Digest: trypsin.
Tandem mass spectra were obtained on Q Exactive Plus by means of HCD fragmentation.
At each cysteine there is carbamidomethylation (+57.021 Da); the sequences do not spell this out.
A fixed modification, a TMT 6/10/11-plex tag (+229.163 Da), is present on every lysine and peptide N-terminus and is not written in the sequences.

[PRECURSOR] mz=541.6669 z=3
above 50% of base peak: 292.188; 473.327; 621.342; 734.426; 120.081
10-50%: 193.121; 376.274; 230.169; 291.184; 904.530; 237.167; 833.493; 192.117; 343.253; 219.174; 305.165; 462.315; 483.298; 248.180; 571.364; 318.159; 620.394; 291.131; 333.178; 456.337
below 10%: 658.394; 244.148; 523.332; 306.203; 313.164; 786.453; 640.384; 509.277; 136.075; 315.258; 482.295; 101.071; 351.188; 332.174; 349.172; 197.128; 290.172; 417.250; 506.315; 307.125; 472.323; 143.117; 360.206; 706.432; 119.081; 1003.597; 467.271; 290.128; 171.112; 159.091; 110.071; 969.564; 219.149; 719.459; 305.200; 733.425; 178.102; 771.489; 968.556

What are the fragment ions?
376.27 [y1 +K], 473.33 [y2 +P], 237.17 [y2(2+)], 620.39 [y3 +F], 719.46 [y4 +V], 343.25 [b1 +L], 506.32 [b2 +Y], 621.34 [b3 +D], 734.43 [b4 +I], 833.49 [b5 +V], 904.53 [b6 +A], 1003.60 [b7 +V], 315.26 [a1], 706.43 [a4], 143.12 [int VA-28], 171.11 [int VA], 417.25 [int VAVF], 120.08 [immonium F], 136.08 [immonium Y], 230.17 [cleaved tag]

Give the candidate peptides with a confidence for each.
LYDIVAVFPK (secure, 99%)

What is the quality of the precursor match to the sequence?
The error is -3.7 ppm relative to the theoretical m/z of 541.6689.

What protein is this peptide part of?
Ribonuclease P protein subunit p30 (Rpp30, O88796), residues 99 to 108.